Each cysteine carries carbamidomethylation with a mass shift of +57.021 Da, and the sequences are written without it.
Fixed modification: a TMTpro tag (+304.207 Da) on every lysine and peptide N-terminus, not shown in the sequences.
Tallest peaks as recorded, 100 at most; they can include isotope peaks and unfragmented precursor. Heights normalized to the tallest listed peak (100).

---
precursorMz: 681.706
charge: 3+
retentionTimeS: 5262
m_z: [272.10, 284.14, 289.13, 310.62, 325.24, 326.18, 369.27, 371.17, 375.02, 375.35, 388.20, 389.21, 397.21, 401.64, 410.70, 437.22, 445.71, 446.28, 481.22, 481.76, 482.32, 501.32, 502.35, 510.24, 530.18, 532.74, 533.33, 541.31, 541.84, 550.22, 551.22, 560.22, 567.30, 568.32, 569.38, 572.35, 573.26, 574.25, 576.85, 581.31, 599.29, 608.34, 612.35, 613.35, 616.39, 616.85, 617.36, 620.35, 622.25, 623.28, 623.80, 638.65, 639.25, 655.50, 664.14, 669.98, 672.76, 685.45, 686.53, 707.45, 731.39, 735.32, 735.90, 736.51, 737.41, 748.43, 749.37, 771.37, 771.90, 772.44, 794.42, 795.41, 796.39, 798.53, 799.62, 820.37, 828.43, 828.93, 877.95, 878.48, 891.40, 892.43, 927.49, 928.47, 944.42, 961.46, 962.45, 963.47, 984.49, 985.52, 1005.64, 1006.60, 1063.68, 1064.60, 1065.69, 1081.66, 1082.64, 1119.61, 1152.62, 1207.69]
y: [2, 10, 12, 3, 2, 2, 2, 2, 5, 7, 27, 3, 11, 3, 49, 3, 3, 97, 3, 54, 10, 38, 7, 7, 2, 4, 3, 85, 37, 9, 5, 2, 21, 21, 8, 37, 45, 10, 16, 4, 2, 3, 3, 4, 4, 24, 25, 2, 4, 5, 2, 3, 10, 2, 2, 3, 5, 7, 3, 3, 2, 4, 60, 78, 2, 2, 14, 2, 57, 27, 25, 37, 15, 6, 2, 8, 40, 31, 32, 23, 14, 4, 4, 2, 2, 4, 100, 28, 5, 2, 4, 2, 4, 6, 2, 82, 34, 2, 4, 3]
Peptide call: DAEEAAAPGELLAIVNR
Certainty: very high
Molecular formula: C82[13C]7H148N22[15N]2O30
Bond coverage: 13 of 16
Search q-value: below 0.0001
Species: Streptomyces formicae
Measured neutral mass: 2042.096 Da
Peak labels: y(2) = 289.13 | y(3) = 388.20 | y(4) = 501.32 | y(5) = 572.35 | y(6) = 685.45 | y(7) = 798.53 | y(8) = 927.49 | y(9) = 984.49 | y(10) = 1081.66 | y(10)^2+ = 541.31 | y(11) = 1152.62 | y(11)^2+ = 576.85 | y(12)^2+ = 612.35 | b(3) = 620.35 | b(4) = 749.37 | b(5) = 820.37 | b(6) = 891.40 | b(7) = 962.45 | b(10)^2+ = 623.28 | b(12)^2+ = 736.51 | b(13)^2+ = 771.90 | b(14)^2+ = 828.43 | b(15)^2+ = 877.95 | y(2)-NH3 = 272.10 | y(3)-NH3 = 371.17 | b(9)-H2O^2+ or b(9)-NH3^2+ = 550.22 | y(3) isotope = 389.21 | y(4) isotope = 502.35 | y(6) isotope = 686.53 | y(7) isotope = 799.62 | b(6) isotope = 892.43 | y(8) isotope = 928.47 | b(7) isotope = 963.47 | y(9) isotope = 985.52 | y(10) isotope = 1082.64

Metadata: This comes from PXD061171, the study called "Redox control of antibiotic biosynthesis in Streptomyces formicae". The biological material was derived from Streptomyces formicae. Sample details: material: whole-cell biomass; medium: SFM agar; time: 5 days growth. Cleavage enzyme: trypsin. The spectra come from Orbitrap Eclipse, and fragmentation was by CID. Fragments were measured at unit resolution, so match them within 0.5 m/z.